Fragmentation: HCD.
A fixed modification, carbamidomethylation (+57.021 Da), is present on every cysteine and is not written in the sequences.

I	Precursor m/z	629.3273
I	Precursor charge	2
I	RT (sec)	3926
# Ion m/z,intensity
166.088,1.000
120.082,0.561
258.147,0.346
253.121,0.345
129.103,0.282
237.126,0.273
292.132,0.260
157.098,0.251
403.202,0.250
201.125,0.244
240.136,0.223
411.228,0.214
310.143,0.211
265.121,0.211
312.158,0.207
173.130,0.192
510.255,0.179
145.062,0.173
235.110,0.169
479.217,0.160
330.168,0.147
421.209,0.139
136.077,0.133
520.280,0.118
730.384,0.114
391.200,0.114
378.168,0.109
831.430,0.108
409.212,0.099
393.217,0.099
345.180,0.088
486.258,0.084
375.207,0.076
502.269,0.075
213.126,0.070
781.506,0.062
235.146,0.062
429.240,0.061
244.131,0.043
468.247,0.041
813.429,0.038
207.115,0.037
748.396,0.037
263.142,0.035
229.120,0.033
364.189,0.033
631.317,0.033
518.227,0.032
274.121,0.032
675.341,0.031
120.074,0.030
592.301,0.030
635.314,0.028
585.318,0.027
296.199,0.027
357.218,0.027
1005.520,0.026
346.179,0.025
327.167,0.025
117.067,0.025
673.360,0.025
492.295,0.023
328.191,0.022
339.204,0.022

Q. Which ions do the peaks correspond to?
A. y_1+ = 166.088, F immonium = 120.082, b_3+ = 258.147, y_2+ = 253.121, a_2+ = 129.103, internal TY-CO = 237.126, y_3-H2O+ = 292.132, b_2+ = 157.098, b_4-H2O+ = 403.202, internal VT = 201.125, b_3-H2O+ = 240.136, y_3+ = 310.143, internal TY = 265.121, internal DIT-H2O = 312.158, internal VT-CO = 173.130, y_5+ = 510.255, internal GS = 145.062, y_2-H2O+ = 235.110, internal TYVD = 479.217, internal DIT = 330.168, b_4+ = 421.209, Y immonium = 136.077, b_5+ = 520.280, b_7-H2O+ = 730.384, y_4-H2O+ = 391.200, internal YVD = 378.168, b_8-H2O+ = 831.430, y_4+ = 409.212, a_4+ = 393.217, internal TVGS = 345.180, b_5-H2O+ = 502.269, internal YV-CO = 235.146, internal VDIT = 429.240, internal VGS = 244.131, b_7+ = 748.396, internal YV = 263.142, internal DI = 229.120, internal VTY = 364.189, b_6+ = 635.314, internal VTY-H2O = 346.179, internal GS-CO = 117.067, internal VDI = 328.191

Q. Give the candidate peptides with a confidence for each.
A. GVTYVDITVGSF, high

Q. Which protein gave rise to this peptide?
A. Arf-GAP domain and FG repeat-containing protein 2 (AGFG2, O95081), residues 54 to 65.

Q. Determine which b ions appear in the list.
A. b2, b3, b4, b5, b6 and b7.